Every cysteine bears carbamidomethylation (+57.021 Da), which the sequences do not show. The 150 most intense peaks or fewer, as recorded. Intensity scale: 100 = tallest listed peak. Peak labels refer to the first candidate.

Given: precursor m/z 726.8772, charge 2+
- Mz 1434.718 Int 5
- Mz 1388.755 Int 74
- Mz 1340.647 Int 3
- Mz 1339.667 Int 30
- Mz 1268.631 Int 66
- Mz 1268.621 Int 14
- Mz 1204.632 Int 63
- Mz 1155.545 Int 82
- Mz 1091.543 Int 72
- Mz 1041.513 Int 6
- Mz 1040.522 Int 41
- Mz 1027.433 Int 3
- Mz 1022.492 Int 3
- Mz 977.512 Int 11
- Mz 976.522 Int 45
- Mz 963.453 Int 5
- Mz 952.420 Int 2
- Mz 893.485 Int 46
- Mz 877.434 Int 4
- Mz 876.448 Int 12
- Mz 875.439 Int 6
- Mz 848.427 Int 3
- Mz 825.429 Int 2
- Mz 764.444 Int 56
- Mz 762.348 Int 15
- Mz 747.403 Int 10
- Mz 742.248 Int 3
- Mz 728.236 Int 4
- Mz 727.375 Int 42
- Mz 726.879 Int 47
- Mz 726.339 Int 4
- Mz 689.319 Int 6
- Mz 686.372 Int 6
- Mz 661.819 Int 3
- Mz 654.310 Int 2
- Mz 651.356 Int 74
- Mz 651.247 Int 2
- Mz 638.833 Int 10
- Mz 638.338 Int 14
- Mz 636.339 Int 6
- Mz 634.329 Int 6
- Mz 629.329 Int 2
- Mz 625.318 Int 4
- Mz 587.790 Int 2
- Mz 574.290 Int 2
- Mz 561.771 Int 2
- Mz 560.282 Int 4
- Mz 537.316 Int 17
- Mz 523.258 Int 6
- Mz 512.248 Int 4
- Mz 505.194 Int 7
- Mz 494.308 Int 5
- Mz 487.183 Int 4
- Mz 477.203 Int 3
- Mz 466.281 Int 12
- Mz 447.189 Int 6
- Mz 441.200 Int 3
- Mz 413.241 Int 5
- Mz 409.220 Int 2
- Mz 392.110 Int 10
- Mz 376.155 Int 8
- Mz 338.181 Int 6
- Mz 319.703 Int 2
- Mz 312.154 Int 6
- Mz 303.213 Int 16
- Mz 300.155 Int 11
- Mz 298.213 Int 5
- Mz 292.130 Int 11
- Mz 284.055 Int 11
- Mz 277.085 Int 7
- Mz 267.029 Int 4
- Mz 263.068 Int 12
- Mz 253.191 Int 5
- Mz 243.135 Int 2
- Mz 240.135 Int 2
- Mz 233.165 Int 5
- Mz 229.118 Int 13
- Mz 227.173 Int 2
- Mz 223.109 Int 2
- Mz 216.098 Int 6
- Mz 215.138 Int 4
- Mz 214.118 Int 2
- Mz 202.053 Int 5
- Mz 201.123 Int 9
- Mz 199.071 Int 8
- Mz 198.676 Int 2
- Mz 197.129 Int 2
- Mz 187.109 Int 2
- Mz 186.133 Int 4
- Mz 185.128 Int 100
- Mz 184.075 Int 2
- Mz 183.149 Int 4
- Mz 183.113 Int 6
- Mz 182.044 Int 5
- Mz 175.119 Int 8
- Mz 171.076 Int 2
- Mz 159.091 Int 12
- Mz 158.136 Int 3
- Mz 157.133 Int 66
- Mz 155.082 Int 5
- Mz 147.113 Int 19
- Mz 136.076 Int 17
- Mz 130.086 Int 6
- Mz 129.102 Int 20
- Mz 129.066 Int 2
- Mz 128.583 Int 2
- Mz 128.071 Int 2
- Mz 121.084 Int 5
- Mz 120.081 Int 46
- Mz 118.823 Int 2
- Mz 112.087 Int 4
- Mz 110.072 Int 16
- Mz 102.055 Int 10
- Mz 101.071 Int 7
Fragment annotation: 147.113 -> y1 +K; 303.213 -> y2 +R; 466.281 -> y3 +Y; 537.316 -> y4 +A; 651.356 -> y5 +N; 764.444 -> y6 +I; 893.485 -> y7 +E; 1040.522 -> y8 +M[Oxidation]; 1155.545 -> y9 +D; 1268.631 -> y10 +L; 1339.667 -> y11 +A; 185.128 -> b2 +LA; 298.213 -> b3 +L; 413.241 -> b4 +D; 560.282 -> b5 +M[Oxidation]; 689.319 -> b6 +E; 129.102 -> y1-H2O; 130.086 -> y1-NH3; 634.329 -> y5-NH3; 876.448 -> y7-NH3; 976.522 -> y8-CH4SO; 512.248 -> y8-NH3²⁺; 1091.543 -> y9-CH4SO; 1204.632 -> y10-CH4SO; 661.819 -> y11-NH3²⁺; 625.318 -> b6-CH4SO; 157.133 -> a2; 726.879 -> precursor²⁺; 201.123 -> internal LD-CO; 215.138 -> internal EI-CO; 229.118 -> internal LD; 243.135 -> internal EI; 263.068 -> internal DM[Oxidation]; 277.085 -> internal M[Oxidation]E; 300.155 -> internal ALD; 376.155 -> internal LDM[Oxidation]; 392.110 -> internal DM[Oxidation]E; 447.189 -> internal ALDM[Oxidation]; 505.194 -> internal LDM[Oxidation]E; 102.055 -> imm. E; 112.087 -> imm. R-NH3; 136.076 -> imm. Y; 158.136 -> a2 iso1; 186.133 -> b2 iso1; 727.375 -> precursor²⁺ iso1
Possible identities:
1. LALDM[Oxidation]EINAYRK, 99%
Modified residues: oxidation on M5
Precursor mass error: -3.0 ppm
Matched intensity: 71%
Residues the ladder does not order: none

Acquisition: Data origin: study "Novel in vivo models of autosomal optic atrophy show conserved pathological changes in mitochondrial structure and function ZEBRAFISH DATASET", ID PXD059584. The sample comes from Danio rerio. Sample conditions: material: larval heads. The digest was prepared with trypsin. Data acquired on Q Exactive. Where isotope peaks gave a fragment's charge, it was converted to its singly charged m/z.